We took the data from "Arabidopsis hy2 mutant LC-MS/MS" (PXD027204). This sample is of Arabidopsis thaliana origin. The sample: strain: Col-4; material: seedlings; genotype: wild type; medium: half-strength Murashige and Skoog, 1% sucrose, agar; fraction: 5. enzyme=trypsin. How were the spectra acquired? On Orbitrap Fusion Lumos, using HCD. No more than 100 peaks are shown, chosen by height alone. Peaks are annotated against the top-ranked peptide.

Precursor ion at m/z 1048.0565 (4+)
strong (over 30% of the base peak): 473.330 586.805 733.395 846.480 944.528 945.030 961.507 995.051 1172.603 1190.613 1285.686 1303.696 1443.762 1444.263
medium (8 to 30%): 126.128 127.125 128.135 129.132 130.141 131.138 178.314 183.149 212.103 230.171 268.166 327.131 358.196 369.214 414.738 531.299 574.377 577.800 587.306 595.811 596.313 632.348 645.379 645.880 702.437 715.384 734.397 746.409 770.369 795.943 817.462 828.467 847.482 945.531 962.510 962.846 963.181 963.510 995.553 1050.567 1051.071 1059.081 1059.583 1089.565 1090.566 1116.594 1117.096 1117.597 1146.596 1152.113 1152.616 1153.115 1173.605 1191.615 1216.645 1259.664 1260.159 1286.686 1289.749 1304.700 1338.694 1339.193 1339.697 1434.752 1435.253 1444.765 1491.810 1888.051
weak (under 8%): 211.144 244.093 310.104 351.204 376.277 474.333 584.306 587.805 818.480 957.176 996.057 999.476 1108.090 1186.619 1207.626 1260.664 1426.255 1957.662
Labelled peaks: 376.277 -> y1, 473.330 -> y2, 574.377 -> y3, 702.437 -> y4, 817.462 -> y5, 1289.749 -> y7, 645.379 -> y7^2+, 1491.810 -> y9, 746.409 -> y9^2+, 795.943 -> y10^2+, 1888.051 -> y13, 944.528 -> y13^2+, 995.051 -> y14^2+, 1059.081 -> y15^2+, 1116.594 -> y16^2+, 1152.113 -> y17^2+, 1259.664 -> y19^2+, 1338.694 -> y21^2+, 1443.762 -> y23^2+, 1186.619 -> y29^3+, 531.299 -> b3, 632.348 -> b4, 733.395 -> b5, 846.480 -> b6, 961.507 -> b7, 1089.565 -> b8, 1190.613 -> b9, 1303.696 -> b10, 1050.567 -> y15-NH3^2+, 1108.090 -> y16-NH3^2+, 1207.626 -> y18-NH3^2+, 1434.752 -> y23-H2O^2+, 715.384 -> b5-H2O, 828.467 -> b6-H2O, 1172.603 -> b9-H2O, 1285.686 -> b10-H2O, 818.480 -> a6, 183.149 -> int. LP-CO, 211.144 -> int. LP, 244.093 -> int. DQ, 268.166 -> int. PIG, 369.214 -> int. PIGT, 584.306 -> int. PIGTSQ, 230.171 -> tag ion, 126.128 -> reporter ion, 127.125 -> reporter ion, 128.135 -> reporter ion, 129.132 -> reporter ion, 130.141 -> reporter ion, 131.138 -> reporter ion, 474.333 -> y2 isotope, 645.880 -> y7^2+ isotope, 734.397 -> b5 isotope, 847.482 -> b6 isotope, 945.030 -> y13^2+ isotope, 945.531 -> y13^2+ 2nd isotope, 962.510 -> b7 isotope, 963.510 -> b7 2nd isotope, 995.553 -> y14^2+ isotope, 996.057 -> y14^2+ 2nd isotope, 1051.071 -> y15-NH3^2+ isotope, 1059.583 -> y15^2+ isotope, 1090.566 -> b8 isotope, 1117.096 -> y16^2+ isotope, 1117.597 -> y16^2+ 2nd isotope, 1152.616 -> y17^2+ isotope, 1153.115 -> y17^2+ 2nd isotope, 1173.605 -> b9-H2O isotope, 1191.615 -> b9 isotope, 1260.159 -> y19^2+ isotope, 1260.664 -> y19^2+ 2nd isotope, 1286.686 -> b10-H2O isotope, 1304.700 -> b10 isotope, 1339.193 -> y21^2+ isotope, 1339.697 -> y21^2+ 2nd isotope, 1435.253 -> y23-H2O^2+ isotope, 1444.263 -> y23^2+ isotope, 1444.765 -> y23^2+ 2nd isotope
Plausible peptides:
  (tmt)-ATETTIDQTLPIGTSQADQTPSLVSDK(tmt)DDQTPK(tmt) [very strong]
Formula: C170[13C]12H301N42[15N]3O66 | Monoisotopic mass: 4188.1894 Da | Error: +1.8 ppm | Bonds covered: 23 of 32 | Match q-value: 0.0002 | Neutral mass: 4188.197 Da